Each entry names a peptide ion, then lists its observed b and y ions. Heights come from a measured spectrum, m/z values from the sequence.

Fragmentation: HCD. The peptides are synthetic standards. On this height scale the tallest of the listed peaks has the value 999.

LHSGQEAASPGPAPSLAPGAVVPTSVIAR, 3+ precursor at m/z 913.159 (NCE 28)
(175.1190;17) y1+
(246.1561;11) y2+
(251.1503;47) b2+
(338.1823;13) b3+
(359.2401;17) y3+
(372.2242;54) y7++
(395.2037;6) b4+
(421.7584;12) y8++
(441.2092;6) b9++
(458.3085;9) y4+
(518.2463;19) b11++
(523.2623;36) b5+
(545.3406;15) y5+
(566.7727;26) b12++
(583.8482;610) y12++
(602.2913;136) b13++
(619.3668;103) y13++
(646.3882;15) y6+
(650.8177;53) b14++
(652.3049;43) b6+
(694.3337;117) b15++
(723.3420;63) b7+
(743.4410;688) y7+
(750.8757;153) b16++
(767.9512;101) y16++
(786.3943;306) b17++
(794.3792;148) b8+
(834.9207;9) b18++
(842.5094;244) y8+
(851.9962;14) y18++
(880.5069;6) y19++
(881.4112;301) b9+
(898.9500;32) b20++
(929.0333;97) y20++
(941.5778;156) y9+
(948.4841;20) b21++
(972.5493;17) y21++
(978.4639;11) b10+
(998.0184;9) b22++
(1012.6149;47) y10+
(1035.4854;63) b11+
(1069.6365;81) y11+
(1132.5382;6) b12+
(1166.6892;999) y12+
(1203.5753;281) b13+
(1237.7263;147) y13+
(1350.8103;13) y14+
(1387.6600;15) b15+
(1437.8424;9) y15+
(1500.7441;37) b16+
(1534.8951;41) y16+
(1571.7812;208) b17+

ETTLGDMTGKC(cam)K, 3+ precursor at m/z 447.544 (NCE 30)
(147.1128;70) y1+
(297.1574;56) y5++
(307.1435;118) y2+
(362.6777;224) y6++
(420.1911;103) y7++
(435.2384;21) y3+
(448.7019;999) y8++
(492.2599;248) y4+
(505.2439;358) y9++
(555.7678;123) y10++
(593.3076;335) y5+
(724.3480;148) y6+
(839.3750;32) y7+
(896.3964;303) y8+

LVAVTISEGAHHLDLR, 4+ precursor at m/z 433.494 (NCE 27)
(175.1190;60) y1+
(213.1598;154) b2+
(284.1969;101) b3+
(288.2030;588) y2+
(378.8599;120) y10+++
(383.2653;47) b4+
(395.7196;111) y6++
(431.2381;27) y7++
(459.7488;381) y8++
(483.2599;43) y13+++
(484.3130;126) b5+
(516.3140;45) y4+
(524.2701;132) y9++
(567.7861;999) y10++
(624.3282;248) y11++
(653.3729;153) y5+
(674.8521;450) y12++
(724.3862;98) y13++
(790.4318;63) y6+
(1134.5651;41) y10+

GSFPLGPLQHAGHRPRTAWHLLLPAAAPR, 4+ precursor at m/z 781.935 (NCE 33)
(145.0608;39) b2+
(175.1190;121) y1+
(272.1717;54) y2+
(291.6715;280) y6++
(292.1292;65) b3+
(348.2136;22) y7++
(389.1819;83) b4+
(414.2459;79) y4+
(485.2831;110) y5+
(502.2660;19) b5+
(553.2931;20) b11++
(582.3358;999) y6+
(695.4199;169) y7+
(743.4190;50) y20+++
(808.5040;153) y8+
(835.4861;44) y15++
(856.1508;324) y23+++
(875.1580;726) y24+++
(912.8527;256) y25+++
(913.5366;569) y16++
(921.5880;36) y9+
(945.2036;664) y26+++
(1102.5723;39) b20++

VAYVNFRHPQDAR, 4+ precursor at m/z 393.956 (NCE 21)
(171.1128;67) b2+
(175.1190;3) y1+
(246.1561;101) y2+
(293.6508;198) y5++
(334.1761;12) b3+
(361.1830;13) y3+
(362.1803;3) y6++
(380.8601;9) y9+++
(413.8829;62) y10+++
(440.2308;8) y7++
(468.2373;676) y11+++
(489.2416;20) y4+
(491.9164;999) y12+++
(494.2616;18) b8++
(513.7650;29) y8++
(570.7865;162) y9++
(586.2944;35) y5+
(620.3207;145) y10++
(701.8524;12) y11++
(850.4570;11) b7+